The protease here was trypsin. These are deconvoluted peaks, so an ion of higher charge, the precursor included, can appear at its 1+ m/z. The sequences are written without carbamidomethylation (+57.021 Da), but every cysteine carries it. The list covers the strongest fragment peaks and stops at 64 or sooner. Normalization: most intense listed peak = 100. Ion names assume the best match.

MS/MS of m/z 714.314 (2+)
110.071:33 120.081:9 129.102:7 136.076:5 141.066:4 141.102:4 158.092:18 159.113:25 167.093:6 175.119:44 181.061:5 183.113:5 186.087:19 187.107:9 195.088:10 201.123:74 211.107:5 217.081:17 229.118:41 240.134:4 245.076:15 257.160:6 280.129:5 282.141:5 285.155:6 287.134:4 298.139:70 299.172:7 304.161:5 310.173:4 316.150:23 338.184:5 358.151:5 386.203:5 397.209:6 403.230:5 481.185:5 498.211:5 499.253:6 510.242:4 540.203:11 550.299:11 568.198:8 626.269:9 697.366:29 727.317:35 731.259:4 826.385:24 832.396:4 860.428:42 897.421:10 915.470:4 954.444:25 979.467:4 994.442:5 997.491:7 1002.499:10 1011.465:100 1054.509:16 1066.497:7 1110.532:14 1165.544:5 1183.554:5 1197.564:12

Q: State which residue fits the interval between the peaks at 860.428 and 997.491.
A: A gap of 137.063 fits histidine (H), residue mass 137.059.

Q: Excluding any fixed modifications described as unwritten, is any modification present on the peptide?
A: Modifications to report: none.

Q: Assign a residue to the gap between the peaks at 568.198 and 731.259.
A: The gap is 163.061, which matches tyrosine (Y), residue mass 163.063.

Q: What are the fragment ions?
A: 175.119 = y_1 | 860.428 = y_6 | 110.071 = imm H | 697.366 = y_5 | 158.092 = y_1-NH3 | 217.081 = a_2 | 1054.509 = y_8 | 245.076 = b_2 | 540.203 = a_5 | 550.299 = y_4 | 120.081 = imm F | 568.198 = b_5 | 997.491 = y_7 | 499.253 = y_7++ | 386.203 = y_3-NH3 | 403.230 = y_3 | 1183.554 = y_9 | 1165.544 = y_9-H2O | 358.151 = int. GHY | 304.161 = y_2 | 136.076 = imm Y | 979.467 = y_7-H2O | 731.259 = b_6 | 287.134 = y_2-NH3

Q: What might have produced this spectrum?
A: DEEGHYFFVER
Confidence in the match: confident

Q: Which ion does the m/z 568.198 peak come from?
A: The m/z 568.198 peak is b_5, meaning the first 5 residues (DEEGH), charge 1+.

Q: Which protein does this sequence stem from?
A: SFRICE_005344 (SFRICE_005344, A0A2H1VGY5, Spodoptera frugiperda), residues 446 to 456 (shared; other genes: 1).

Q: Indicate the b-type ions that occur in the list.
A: b2, b5 and b6.

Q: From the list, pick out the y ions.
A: y1, y2, y3, y4, y5, y6, y7, y8 and y9.